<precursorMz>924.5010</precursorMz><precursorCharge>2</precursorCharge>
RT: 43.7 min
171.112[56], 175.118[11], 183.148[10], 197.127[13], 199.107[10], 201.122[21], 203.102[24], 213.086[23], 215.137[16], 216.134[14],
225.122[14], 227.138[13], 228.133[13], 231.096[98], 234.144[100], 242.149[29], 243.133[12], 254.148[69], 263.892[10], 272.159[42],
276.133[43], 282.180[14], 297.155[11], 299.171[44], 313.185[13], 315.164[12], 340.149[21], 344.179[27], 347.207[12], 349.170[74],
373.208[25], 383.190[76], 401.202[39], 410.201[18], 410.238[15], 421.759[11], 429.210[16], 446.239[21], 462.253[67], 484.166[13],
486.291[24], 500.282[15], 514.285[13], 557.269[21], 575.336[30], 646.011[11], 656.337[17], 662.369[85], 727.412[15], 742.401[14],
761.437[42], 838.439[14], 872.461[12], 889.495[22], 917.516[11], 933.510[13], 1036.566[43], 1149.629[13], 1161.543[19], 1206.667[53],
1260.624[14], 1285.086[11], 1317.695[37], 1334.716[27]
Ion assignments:
  234.144 y(2) +SK
  349.170 y(3) +D
  462.253 y(4) +I
  575.336 y(5) +I
  662.369 y(6) +S
  761.437 y(7) +V
  889.495 y(8) +Q
  1036.566 y(9) +F
  1206.667 y(11) +GL
  1334.716 y(12) +Q
  171.112 b(2) +AV
  272.159 b(3) +T
  401.202 b(4) +E
  514.285 b(5) +I
  216.134 y(2)-H2O
  872.461 y(8)-NH3
  1317.695 y(12)-NH3
  254.148 b(3)-H2O
  383.190 b(4)-H2O
  373.208 a(4)
  486.291 a(5)
  201.122 VT internal
  203.102 TE-CO internal
  213.086 TE-H2O internal
  215.137 EI-CO internal
  225.122 EI-H2O internal
  228.133 QV internal
  231.096 TE internal
  242.149 IQ internal
  243.133 EI internal
  276.133 FQ internal
  297.155 QVS-H2O internal
  299.171 IQG internal
  315.164 QVS internal
  344.179 TEI internal
  446.239 QGLF internal
Proposed sequence: AVTEIQGLFQVSIIDSK
Probability: 99%
Mods: none | Mass error: -9.0 ppm | Matched intensity: 78% | Protein match: Efflux transporter, RND family, MFP subunit (Fjoh_0906, A5FLI1) | Species: Flavobacterium johnsoniae

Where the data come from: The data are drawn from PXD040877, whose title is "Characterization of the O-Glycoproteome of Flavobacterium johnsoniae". In terms of species, the sample is from Flavobacterium johnsoniae UW101. Cells fractionated into membrane, soluble and culture fluid; SDS-PAGE, 12 gel bands excised, in-gel trypsin digestion; label-free LC-MS/MS on Orbitrap Fusion Lumos. Sample conditions: strain: UW101; material: soluble fraction; extract: SDS-PAGE gel bands, trypsin digest. The protease used was trypsin. The data come from Orbitrap Fusion Lumos.